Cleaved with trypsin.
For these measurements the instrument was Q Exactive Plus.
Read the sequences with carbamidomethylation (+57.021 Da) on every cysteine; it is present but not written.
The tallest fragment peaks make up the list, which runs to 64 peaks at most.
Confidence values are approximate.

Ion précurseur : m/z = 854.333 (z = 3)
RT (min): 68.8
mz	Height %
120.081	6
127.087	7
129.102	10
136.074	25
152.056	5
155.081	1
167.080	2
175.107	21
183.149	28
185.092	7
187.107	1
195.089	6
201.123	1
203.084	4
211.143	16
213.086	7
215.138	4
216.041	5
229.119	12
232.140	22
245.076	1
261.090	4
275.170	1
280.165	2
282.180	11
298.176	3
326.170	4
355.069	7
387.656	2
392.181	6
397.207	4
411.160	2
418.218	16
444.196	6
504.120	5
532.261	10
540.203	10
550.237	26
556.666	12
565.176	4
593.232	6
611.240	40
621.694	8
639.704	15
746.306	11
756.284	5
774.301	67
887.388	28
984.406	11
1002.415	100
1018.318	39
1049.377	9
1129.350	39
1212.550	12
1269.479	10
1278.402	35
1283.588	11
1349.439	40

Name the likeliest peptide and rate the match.
HGSEEAYIDPIAMEY(+79.97)Y(+79.97)NWGR (confident)

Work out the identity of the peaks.
b9 (1002.415); b7 (774.301); b6 (611.240); y9 (1349.439); y6 (1018.318); y7-18 (1129.350); y8 (1278.402); b8 (887.388); internal PI-28 (183.149); b10^2 (550.237); imm. Y (136.074); y2 (232.140); internal PI (211.143); y3 (418.218); y8^2 (639.704); b11 (1212.550); internal ID (229.119); internal PIA (282.180); b12 (1283.588); a7 (746.306); b9-18 (984.406); b5 (540.203); y4 (532.261); internal DP-28 (185.092); internal DP (213.086); b2 (195.089); b8^2 (444.196); internal YID (392.181); b6-18 (593.232); internal MEY(+79.97) (504.120); imm. Y(ph) (216.041); internal ME (261.090); internal IDP (326.170); internal DPIA (397.207); y7-18^2 (565.176); internal AM (203.084); b7^2 (387.656); b4 (411.160); internal ID-28 (201.123)

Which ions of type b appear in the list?
b2, b4, b5, b6, b7, b8, b9, b10, b11 and b12.

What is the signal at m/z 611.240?
What appears at m/z 611.240 is b6, namely the first 6 residues (HGSEEA), charge 1+.

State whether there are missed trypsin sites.
There are none.

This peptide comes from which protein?
Linker for activation of T-cells family member 2 (LAT2, Q9GZY6), residues 104 to 123.